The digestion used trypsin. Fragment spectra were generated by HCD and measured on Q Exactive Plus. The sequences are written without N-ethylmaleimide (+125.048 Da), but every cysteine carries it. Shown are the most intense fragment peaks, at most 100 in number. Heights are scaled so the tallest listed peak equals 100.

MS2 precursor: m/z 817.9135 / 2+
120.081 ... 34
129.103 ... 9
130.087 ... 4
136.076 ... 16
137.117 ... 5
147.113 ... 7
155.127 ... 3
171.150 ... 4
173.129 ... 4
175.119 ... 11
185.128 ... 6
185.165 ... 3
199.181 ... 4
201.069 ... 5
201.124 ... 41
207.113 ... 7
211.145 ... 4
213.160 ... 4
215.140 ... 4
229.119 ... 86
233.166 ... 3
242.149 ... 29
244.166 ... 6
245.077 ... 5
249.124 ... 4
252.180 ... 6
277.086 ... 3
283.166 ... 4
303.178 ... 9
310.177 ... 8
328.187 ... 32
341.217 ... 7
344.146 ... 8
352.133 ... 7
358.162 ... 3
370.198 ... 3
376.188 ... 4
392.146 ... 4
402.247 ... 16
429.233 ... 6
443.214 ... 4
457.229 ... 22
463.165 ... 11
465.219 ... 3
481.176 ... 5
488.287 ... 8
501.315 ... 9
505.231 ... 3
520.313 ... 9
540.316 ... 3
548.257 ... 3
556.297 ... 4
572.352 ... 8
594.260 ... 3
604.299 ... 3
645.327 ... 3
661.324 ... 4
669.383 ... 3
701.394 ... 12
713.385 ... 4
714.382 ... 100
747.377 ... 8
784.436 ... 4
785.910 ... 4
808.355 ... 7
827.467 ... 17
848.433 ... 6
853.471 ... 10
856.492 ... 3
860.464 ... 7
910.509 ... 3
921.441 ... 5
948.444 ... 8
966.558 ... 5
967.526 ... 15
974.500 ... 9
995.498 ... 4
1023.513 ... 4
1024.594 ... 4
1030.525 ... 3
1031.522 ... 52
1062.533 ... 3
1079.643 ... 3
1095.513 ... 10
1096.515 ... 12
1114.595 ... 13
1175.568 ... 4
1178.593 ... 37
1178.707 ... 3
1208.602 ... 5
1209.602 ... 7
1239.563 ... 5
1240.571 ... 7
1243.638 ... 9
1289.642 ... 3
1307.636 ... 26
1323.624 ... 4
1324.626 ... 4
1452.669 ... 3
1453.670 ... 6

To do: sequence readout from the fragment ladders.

The precursor ion at m/z 817.9135 carries charge 2+, so its neutral mass is 1633.812 Da.

Here is the y series, read from the C-terminus and starting from water plus a proton (19.018):
y1 185.128: +166.110 = R(+10.01)
y2 242.149: +57.021 = G
y3 341.217: +99.068 = V
y4 488.287: +147.070 = F
y6 714.382: +226.095 = perhaps E + P (order unknown)
y7 827.467: +113.085 = L/I
y8 974.500: +147.033 = M(+15.99)
y9 1031.522: +57.022 = G
y10 1178.593: +147.071 = F
y11 1307.636: +129.043 = E
Taking the last y ion from MH+ leaves 327.18 = a gap, not read here

The b series goes from the N-terminus, and its starting value is a proton (1.007):
b2 229.119: +228.112 = perhaps D + L/I, or E + V, or M + P (order unknown)
b3 328.187: +99.068 = V
b4 457.229: +129.042 = E
b5 604.299: +147.070 = F
b6 661.324: +57.025 = G
b7 808.355: +147.031 = M(+15.99)
b8 921.441: +113.086 = L/I

These singly charged ions give only part of the sequence: (228.112 Da)VEFGM[Oxidation]L(226.095 Da)FVGR[Label:13C(6)15N(4)]. Read L as L or I.

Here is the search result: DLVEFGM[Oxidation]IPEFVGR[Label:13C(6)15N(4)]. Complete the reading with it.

DL weighs 228.111, for the gap of 228.112.
PE weighs 226.095, for the gap of 226.095.
The peptide's calculated mass is 1633.805 Da.

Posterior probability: 99%
Fragment ions:
- 120.081: imm F
- 185.128: y1
- 185.165: int. LV-28
- 201.124: a2
- 211.145: int. IP
- 213.160: int. LV
- 229.119: b2
- 242.149: y2
- 310.177: b3-18
- 328.187: b3
- 341.217: y3
- 352.133: int. FGM[Oxidation]
- 376.188: int. VEF
- 429.233: a4
- 457.229: b4
- 465.219: int. FGM[Oxidation]I
- 481.176: int. EFGM[Oxidation]
- 488.287: y4
- 604.299: b5
- 661.324: b6
- 714.382: y6
- 785.910: parent-64^2
- 808.355: b7
- 827.467: y7
- 910.509: y8-64
- 921.441: b8
- 967.526: y9-64
- 974.500: y8
- 1031.522: y9
- 1114.595: y10-64
- 1178.593: y10
- 1243.638: y11-64
- 1307.636: y11